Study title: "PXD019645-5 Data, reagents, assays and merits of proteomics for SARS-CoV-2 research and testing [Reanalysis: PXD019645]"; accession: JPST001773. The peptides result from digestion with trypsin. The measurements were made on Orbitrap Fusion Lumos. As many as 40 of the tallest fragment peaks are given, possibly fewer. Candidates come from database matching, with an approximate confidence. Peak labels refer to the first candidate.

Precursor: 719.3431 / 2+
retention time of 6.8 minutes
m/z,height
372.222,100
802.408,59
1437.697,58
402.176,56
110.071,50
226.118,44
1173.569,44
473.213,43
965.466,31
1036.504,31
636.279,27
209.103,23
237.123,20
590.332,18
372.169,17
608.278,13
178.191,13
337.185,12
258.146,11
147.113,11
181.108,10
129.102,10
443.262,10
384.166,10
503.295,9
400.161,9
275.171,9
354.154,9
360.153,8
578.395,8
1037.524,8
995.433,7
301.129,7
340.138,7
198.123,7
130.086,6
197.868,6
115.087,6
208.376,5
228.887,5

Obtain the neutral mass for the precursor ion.
1436.672 Da. Working: subtract the proton mass 1.00728 from the m/z, then multiply by 2.

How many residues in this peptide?
Residues: 12.

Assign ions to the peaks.
m/z 147.113: y1 +K
m/z 275.171: y2 +Q
m/z 372.222: y3 +P
m/z 443.262: y4 +A
m/z 590.332: y5 +F
m/z 802.408: y7 +PD
m/z 965.466: y8 +Y
m/z 1036.504: y9 +A
m/z 1173.569: y10 +H
m/z 402.176: b3 +TYH
m/z 473.213: b4 +A
m/z 636.279: b5 +Y
m/z 995.433: b8 +PDF
m/z 129.102: y1-H2O
m/z 130.086: y1-NH3
m/z 258.146: y2-NH3
m/z 384.166: b3-H2O
m/z 237.123: a2
m/z 608.278: a5
m/z 181.108: internal HA-CO
m/z 198.123: internal PQ-CO
m/z 209.103: internal HA
m/z 226.118: internal PQ
m/z 301.129: internal YH
m/z 360.153: internal PDF
m/z 372.169: internal YHA
m/z 110.071: immonium H

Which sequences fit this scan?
{"TYHAYPDFAPQK": "firm, 99%"}

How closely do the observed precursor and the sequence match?
Theory gives m/z 719.3435; the error is then -0.6 ppm.

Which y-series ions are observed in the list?
y1, y2, y3, y4, y5, y7, y8, y9 and y10.

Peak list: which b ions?
b3, b4, b5 and b8.

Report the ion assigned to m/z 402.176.
The identity of the m/z 402.176 peak is b3: the first 3 residues (TYH), charge 1+.